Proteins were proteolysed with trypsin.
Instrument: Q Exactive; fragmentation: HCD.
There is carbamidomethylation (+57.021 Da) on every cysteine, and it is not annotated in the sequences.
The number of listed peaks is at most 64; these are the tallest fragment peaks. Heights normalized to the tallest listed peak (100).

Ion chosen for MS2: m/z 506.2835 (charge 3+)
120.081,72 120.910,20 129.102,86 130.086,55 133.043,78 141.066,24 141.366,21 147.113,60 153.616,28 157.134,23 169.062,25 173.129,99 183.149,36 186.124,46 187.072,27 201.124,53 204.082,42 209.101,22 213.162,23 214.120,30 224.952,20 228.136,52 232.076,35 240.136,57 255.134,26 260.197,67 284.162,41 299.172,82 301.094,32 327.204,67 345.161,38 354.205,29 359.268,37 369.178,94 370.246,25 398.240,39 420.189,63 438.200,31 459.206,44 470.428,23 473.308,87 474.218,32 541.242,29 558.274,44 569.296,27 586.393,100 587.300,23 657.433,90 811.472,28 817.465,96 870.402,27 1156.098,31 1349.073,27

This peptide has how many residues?
Its length is 14 residues.

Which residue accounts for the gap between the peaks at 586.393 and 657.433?
The gap comes to 71.040. The residue that fits is alanine (A), residue mass 71.037.

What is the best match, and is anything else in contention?
EGVTSLICAINVLK [confident, 99%]

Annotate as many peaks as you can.
147.113 y1 +K, 260.197 y2 +L, 359.268 y3 +V, 473.308 y4 +N, 586.393 y5 +I, 657.433 y6 +A, 817.465 y7 +C, 187.072 b2 +EG, 474.218 b5 +VTS, 587.300 b6 +L, 129.102 y1-H2O, 130.086 y1-NH3, 169.062 b2-H2O, 369.178 b4-H2O, 569.296 b6-H2O, 299.172 int AIN, 327.204 int INV, 345.161 int ICA, 398.240 int AINV, 459.206 int CAIN, 133.043 immonium C(cam)

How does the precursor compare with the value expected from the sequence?
m/z (calc) = 506.2850; error = -2.9 ppm.

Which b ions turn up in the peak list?
b2, b5 and b6.

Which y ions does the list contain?
y1, y2, y3, y4, y5, y6 and y7.

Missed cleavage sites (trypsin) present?
No site was missed.